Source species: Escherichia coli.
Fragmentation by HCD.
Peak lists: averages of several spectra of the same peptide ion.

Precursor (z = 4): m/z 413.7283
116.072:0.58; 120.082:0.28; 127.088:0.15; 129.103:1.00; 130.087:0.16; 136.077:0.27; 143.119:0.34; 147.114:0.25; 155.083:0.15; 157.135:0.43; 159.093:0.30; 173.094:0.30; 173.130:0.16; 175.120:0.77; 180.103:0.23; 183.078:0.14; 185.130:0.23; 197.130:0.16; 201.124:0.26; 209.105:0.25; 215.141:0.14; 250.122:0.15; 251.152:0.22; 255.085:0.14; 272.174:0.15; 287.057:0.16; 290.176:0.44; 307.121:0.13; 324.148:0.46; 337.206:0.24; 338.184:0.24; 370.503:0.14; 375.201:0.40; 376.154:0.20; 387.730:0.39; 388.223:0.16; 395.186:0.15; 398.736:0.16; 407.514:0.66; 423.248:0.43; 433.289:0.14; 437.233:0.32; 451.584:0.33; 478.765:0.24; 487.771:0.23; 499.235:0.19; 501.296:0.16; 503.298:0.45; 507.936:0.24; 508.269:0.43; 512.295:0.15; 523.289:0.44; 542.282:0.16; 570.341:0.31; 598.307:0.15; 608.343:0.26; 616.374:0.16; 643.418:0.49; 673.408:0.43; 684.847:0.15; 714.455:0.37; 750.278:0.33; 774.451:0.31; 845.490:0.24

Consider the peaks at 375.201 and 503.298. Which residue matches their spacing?
A gap of 128.097 fits lysine (K), residue mass 128.095.

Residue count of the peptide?
Peptide length = 15 residues.

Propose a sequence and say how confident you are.
1. LWHAVAEATGLKAER [99%]

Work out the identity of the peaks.
y(1) at 175.12; y(3) at 375.20; y(4) at 503.30; y(6) at 673.41; y(6)^2 at 337.21; y(7) at 774.45; y(7)^2 at 387.73; y(8) at 845.49; y(8)^2 at 423.25; y(9)^2 at 487.77; y(10)^2 at 523.29; y(12)^2 at 608.34; y(13)^3 at 451.58; b(3) at 437.23; b(4) at 508.27; y(9)-H2O^2 at 478.77; int(WHA) at 395.19; immonium W at 159.09

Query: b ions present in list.
b3 and b4.

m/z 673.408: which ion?
The signal at m/z 673.408 is annotated y(6): the last 6 residues (GLKAER), charge 1+.

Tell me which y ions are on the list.
y1, y3, y4, y6, y7, y8, y9, y10, y12 and y13.